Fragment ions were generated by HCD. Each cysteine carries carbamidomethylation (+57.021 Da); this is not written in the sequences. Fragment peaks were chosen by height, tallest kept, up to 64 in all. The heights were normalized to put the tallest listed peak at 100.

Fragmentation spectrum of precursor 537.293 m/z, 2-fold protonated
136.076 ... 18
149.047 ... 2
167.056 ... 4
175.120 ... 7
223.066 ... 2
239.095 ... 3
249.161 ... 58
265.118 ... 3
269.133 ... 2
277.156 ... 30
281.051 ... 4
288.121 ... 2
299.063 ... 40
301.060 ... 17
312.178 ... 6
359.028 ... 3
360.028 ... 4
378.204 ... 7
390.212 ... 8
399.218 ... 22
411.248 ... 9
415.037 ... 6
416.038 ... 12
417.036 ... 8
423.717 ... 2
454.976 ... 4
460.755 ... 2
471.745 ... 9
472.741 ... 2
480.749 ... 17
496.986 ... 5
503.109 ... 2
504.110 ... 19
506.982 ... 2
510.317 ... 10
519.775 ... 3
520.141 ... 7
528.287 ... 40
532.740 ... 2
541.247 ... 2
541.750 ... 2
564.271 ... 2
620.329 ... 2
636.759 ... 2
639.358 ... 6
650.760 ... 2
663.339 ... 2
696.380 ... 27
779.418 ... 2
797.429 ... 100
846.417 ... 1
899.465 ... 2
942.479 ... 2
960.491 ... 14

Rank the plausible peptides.
1. IYTGEVVHR [confident]

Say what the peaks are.
797.43  y7
249.16  a2
528.29  parent-H2O++
277.16  b2
696.38  y6
399.22  y7++
136.08  imm(Y)
480.75  y8++
960.49  y8
510.32  y4
471.75  y8-H2O++
411.25  y3
390.21  y7-H2O++
378.20  b3
175.12  y1
312.18  y2
639.36  y5
265.12  internal YT
942.48  y8-H2O
779.42  y7-H2O
663.34  b6
564.27  b5
288.12  internal TGE
899.47  b8

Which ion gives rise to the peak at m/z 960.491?
The ion at m/z 960.491 is y8, corresponding to the last 8 residues (YTGEVVHR), charge 1+.

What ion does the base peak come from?
m/z 797.429 is y7: the last 7 residues (TGEVVHR), charge 1+.

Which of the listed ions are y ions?
y1, y2, y3, y4, y5, y6, y7 and y8.